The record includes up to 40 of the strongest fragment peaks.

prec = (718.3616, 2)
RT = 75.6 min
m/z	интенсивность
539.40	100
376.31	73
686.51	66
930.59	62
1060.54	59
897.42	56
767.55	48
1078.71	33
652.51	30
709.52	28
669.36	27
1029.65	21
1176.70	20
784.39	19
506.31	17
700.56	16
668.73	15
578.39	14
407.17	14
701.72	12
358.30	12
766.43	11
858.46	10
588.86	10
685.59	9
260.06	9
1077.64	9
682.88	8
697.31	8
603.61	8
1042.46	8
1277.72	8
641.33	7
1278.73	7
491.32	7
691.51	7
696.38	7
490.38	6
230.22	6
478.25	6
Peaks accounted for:
y1 376.31
y2 539.40
y3 652.51
y4 767.55
y5 930.59
y6 1029.65
y7 1176.70
y7 2+ 588.86
b2 260.06
b3 407.17
b4 506.31
b5 669.36
b6 784.39
b7 897.42
b8 1060.54
y1-H2O 358.30
b6-H2O 766.43
b8-H2O 1042.46
a4 478.25
a5 641.33
precursor-H2O 2+ 709.52
Assignment: VC[Carbamidomethyl]M[Oxidation]VYDLYK[TMT6plex]
Conf.: 99%
PTMs: carbamidomethylation on C2, oxidation on M3 and a TMT 6/10/11-plex tag on K9 | Chemical formula: C62[13C]4H103N12[15N]O18S2 | Monoisotopic mass: 1434.7090 Da | Cleavages seen: 7 of 8 | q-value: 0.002 | Source protein: Bifunctional purine biosynthesis protein ATIC (ATIC, P31939) | Position in protein: 286-294 | Organism: Homo sapiens | Measured neutral mass: 1434.709 Da | Residues the ladder does not order: V1-C2

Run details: Sample source (organism): Homo sapiens. Proteins were cut into peptides with trypsin. Fragmentation by CID; spectra measured on Orbitrap Fusion Lumos. Low-resolution MS/MS; allow 0.5 m/z on fragment masses.